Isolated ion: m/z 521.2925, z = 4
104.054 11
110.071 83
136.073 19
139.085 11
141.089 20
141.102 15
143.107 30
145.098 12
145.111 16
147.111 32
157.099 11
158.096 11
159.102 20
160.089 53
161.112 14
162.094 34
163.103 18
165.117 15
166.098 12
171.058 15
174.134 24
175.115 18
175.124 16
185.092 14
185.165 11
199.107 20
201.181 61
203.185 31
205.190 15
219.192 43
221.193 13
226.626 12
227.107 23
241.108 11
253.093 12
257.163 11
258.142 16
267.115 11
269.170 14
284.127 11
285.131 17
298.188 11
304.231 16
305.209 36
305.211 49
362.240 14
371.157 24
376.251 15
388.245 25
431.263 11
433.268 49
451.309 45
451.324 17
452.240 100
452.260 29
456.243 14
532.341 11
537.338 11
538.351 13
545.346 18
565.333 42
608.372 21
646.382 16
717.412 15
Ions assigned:
ion	m/z
Imm-M	104.05
Imm-H	110.07
cleaved tag	305.21
internal PEGS	371.16
y1	451.32
b1	452.24
a2	537.34
b2	565.33
a3	608.37
y3	717.41
Leading candidate: [iTRAQ8plex]-M[Oxidation]IAPEGSLVFHEK[iTRAQ8plex] [0.85]; else none of these [0.15]
PTMs: an iTRAQ 8-plex tag on the N-terminus, oxidation on M1 and an iTRAQ 8-plex tag on K13
Chemical formula: C80[13C]14H152N22[15N]2O26S
Calculated monoisotopic mass: 2081.1441 Da
Error: -1.5 ppm
Matched intensity: 26%
Bonds covered: 4 of 12
Source protein: Phosphatidylinositol transfer protein beta isoform (Pitpnb, P53811)
Residues: 74-86
Neutral mass: 2081.141 Da
Order taken from the database: A3-F10, H11-E12

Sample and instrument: The sample analysed here came from Mus musculus. Recorded for this sample: material: cultured fibroblast cells; time: 24 h treatment; medium: DMEM with 10% fetal bovine serum; mixed in run: normal NIH-3T3 and Ras-transformed NIH-3T3 cells treated with vehicle (DMSO), geldanamycin, PU-H71 or pochoxime A. Enzyme: trypsin. Data acquired on TripleTOF 5600.